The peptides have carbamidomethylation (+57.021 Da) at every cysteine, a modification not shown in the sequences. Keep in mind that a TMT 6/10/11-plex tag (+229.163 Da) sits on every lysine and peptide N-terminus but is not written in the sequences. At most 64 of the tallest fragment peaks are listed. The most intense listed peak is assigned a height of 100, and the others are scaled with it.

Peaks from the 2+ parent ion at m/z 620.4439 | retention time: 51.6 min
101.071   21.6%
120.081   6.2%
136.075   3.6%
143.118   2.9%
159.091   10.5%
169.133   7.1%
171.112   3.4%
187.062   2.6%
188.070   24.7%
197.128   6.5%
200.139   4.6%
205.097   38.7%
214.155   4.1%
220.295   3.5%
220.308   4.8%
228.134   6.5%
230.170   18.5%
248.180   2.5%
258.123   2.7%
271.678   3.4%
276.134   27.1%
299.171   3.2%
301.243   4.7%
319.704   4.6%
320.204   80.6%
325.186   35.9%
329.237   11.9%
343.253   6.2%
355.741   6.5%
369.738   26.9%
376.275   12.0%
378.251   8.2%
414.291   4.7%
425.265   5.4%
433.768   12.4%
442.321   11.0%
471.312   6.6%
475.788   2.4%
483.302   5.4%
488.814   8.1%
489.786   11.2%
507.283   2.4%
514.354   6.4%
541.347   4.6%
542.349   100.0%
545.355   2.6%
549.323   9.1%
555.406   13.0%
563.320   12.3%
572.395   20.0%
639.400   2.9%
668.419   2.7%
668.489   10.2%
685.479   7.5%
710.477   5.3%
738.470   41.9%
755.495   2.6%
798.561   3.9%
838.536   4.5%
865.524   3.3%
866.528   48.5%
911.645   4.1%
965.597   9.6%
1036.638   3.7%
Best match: VLILPVK (0.90)
Modified residues: only the fixed ones | Elemental formula: C55[13C]8H112N10[15N]2O12 | Share of listed intensity explained: 15% | Source protein: DNA primase (dnaG, A0A6P1ZJV9) | Location: 334-340 | Organism: Oceanidesulfovibrio marinus | Order taken from the database: P5-V6
Peaks accounted for:
101.071   21.6% (n/a)
120.081   6.2% (n/a)
136.075   3.6% (n/a)
143.118   2.9% (n/a)
159.091   10.5% (n/a)
169.133   7.1% (n/a)
171.112   3.4% (n/a)
187.062   2.6% (n/a)
188.070   24.7% (n/a)
197.128   6.5% (n/a)
200.139   4.6% (n/a)
205.097   38.7% (n/a)
214.155   4.1% (n/a)
220.295   3.5% (n/a)
220.308   4.8% (n/a)
228.134   6.5% (n/a)
230.170   18.5% (intact tag)
248.180   2.5% (n/a)
258.123   2.7% (n/a)
271.678   3.4% (n/a)
276.134   27.1% (n/a)
299.171   3.2% (n/a)
301.243   4.7% (a1)
319.704   4.6% (n/a)
320.204   80.6% (n/a)
325.186   35.9% (n/a)
329.237   11.9% (b1)
343.253   6.2% (n/a)
355.741   6.5% (n/a)
369.738   26.9% (n/a)
376.275   12.0% (y1)
378.251   8.2% (n/a)
414.291   4.7% (n/a)
425.265   5.4% (n/a)
433.768   12.4% (n/a)
442.321   11.0% (b2)
471.312   6.6% (n/a)
475.788   2.4% (n/a)
483.302   5.4% (n/a)
488.814   8.1% (n/a)
489.786   11.2% (n/a)
507.283   2.4% (n/a)
514.354   6.4% (n/a)
541.347   4.6% (n/a)
542.349   100.0% (n/a)
545.355   2.6% (n/a)
549.323   9.1% (n/a)
555.406   13.0% (b3)
563.320   12.3% (n/a)
572.395   20.0% (y3)
639.400   2.9% (n/a)
668.419   2.7% (n/a)
668.489   10.2% (b4)
685.479   7.5% (y4)
710.477   5.3% (n/a)
738.470   41.9% (n/a)
755.495   2.6% (n/a)
798.561   3.9% (y5)
838.536   4.5% (n/a)
865.524   3.3% (n/a)
866.528   48.5% (n/a)
911.645   4.1% (y6)
965.597   9.6% (n/a)
1036.638   3.7% (n/a)

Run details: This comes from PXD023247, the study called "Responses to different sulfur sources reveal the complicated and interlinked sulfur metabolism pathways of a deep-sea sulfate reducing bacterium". The sample was sourced from Oceanidesulfovibrio marinus. Sample details: run type: fraction series; strain: CS1; material: cells. Enzyme used for proteolysis: trypsin. Acquired on Q Exactive Plus with HCD.